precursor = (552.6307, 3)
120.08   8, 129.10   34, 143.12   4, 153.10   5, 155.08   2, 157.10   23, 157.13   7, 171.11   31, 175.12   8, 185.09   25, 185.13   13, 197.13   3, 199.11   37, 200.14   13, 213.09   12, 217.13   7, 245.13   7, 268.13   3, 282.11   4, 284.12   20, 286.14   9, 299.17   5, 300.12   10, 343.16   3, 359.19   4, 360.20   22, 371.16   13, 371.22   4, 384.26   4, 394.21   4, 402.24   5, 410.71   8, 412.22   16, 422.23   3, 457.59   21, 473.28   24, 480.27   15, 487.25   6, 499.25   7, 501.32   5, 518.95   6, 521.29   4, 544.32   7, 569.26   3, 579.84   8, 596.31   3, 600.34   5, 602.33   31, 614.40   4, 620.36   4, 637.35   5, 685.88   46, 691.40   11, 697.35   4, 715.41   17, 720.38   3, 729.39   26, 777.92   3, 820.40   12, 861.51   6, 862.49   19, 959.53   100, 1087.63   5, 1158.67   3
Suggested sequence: TPSPDAKPFIEIGQR 99%
Chemical formula: C74H118N20O23; Calculated mass: 1654.8679 Da; Precursor mass error: +1.4 ppm; Bond coverage: 12 of 14; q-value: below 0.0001; Protein: Biotin carboxyl carrier protein of acetyl-CoA carboxylase (accB, A0A6L9JU80); Position in protein: 94-108; Measured neutral mass: 1654.870 Da; Order not fixed by the main ion series: P8-F9, G13-Q14
Ion assignments:
120.08   8 = imm F, 129.10   34 = ?, 143.12   4 = ?, 153.10   5 = ?, 155.08   2 = ?, 157.10   23 = internal PS-CO, 157.13   7 = ?, 171.11   31 = a2, 175.12   8 = y1, 185.09   25 = internal PS, 185.13   13 = ?, 197.13   3 = ?, 199.11   37 = b2, 200.14   13 = internal AK, 213.09   12 = internal PD, 217.13   7 = internal PF-CO, 245.13   7 = internal PF, 268.13   3 = b3-H2O, 282.11   4 = internal SPD-H2O, 284.12   20 = internal PDA, 286.14   9 = b3, 299.17   5 = internal IGQ, 300.12   10 = internal SPD, 343.16   3 = ?, 359.19   4 = ?, 360.20   22 = y3, 371.16   13 = internal SPDA, 371.22   4 = ?, 384.26   4 = ?, 394.21   4 = ?, 402.24   5 = ?, 410.71   8 = ?, 412.22   16 = internal PDAK, 422.23   3 = ?, 457.59   21 = y12^3, 473.28   24 = y4, 480.27   15 = y8^2, 487.25   6 = internal PFIE, 499.25   7 = ?, 501.32   5 = ?, 518.95   6 = y14^3, 521.29   4 = ?, 544.32   7 = y9^2, 569.26   3 = b6, 579.84   8 = y10^2, 596.31   3 = internal PSPDAK, 600.34   5 = internal PFIEI, 602.33   31 = y5, 614.40   4 = ?, 620.36   4 = ?, 637.35   5 = y11^2, 685.88   46 = y12^2, 691.40   11 = ?, 697.35   4 = b7, 715.41   17 = y6, 720.38   3 = y13-H2O^2, 729.39   26 = y13^2, 777.92   3 = y14^2, 820.40   12 = ?, 861.51   6 = ?, 862.49   19 = ?, 959.53   100 = y8, 1087.63   5 = y9, 1158.67   3 = y10

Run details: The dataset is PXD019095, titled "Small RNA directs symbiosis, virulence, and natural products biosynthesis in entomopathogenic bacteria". Taxon: Photorhabdus laumondii. Cell pellets lysed in deoxycholate buffer, reduced with TCEP, alkylated with chloroacetamide, trypsin digested, desalted on C18 spin columns; nanoLC C18 30 min gradient on Q Exactive Plus, label-free quantification. Digestion of the proteins employed trypsin.